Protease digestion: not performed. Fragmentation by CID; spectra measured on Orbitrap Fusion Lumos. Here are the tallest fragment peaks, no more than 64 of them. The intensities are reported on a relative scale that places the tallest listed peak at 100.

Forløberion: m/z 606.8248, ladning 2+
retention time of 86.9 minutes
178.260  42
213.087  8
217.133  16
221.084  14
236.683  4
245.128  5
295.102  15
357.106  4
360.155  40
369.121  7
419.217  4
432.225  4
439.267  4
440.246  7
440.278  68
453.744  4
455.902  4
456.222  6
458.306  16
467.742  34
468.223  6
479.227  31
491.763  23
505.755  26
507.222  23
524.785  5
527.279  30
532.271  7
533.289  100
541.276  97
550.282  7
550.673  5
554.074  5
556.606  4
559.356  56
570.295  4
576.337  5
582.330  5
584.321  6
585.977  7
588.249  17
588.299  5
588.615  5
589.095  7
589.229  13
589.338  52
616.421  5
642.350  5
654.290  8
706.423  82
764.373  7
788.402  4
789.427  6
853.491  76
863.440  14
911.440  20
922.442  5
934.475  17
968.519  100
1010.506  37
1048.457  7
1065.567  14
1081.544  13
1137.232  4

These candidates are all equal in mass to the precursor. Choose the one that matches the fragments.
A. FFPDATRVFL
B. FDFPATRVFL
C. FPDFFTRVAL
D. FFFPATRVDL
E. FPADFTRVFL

Select C (FPDFFTRVAL). Counting the matched b and y ions gives 8 for A, 8 for B, 17 for C, 4 for D and 8 for E.

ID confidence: 99%
Peak identities:
213.087  int PD
217.133  a(2)
245.128  b(2)
360.155  b(3)
456.222  b(7)²⁺
458.306  y(4)
479.227  a(4)
505.755  b(8)²⁺
507.222  b(4)
532.271  b(9)-H2O²⁺
533.289  y(9)²⁺
541.276  b(9)²⁺
559.356  y(5)
654.290  b(5)
706.423  y(6)
764.373  int PDFFTR
853.491  y(7)
911.440  b(7)
968.519  y(8)
1010.506  b(8)
1065.567  y(9)
1081.544  b(9)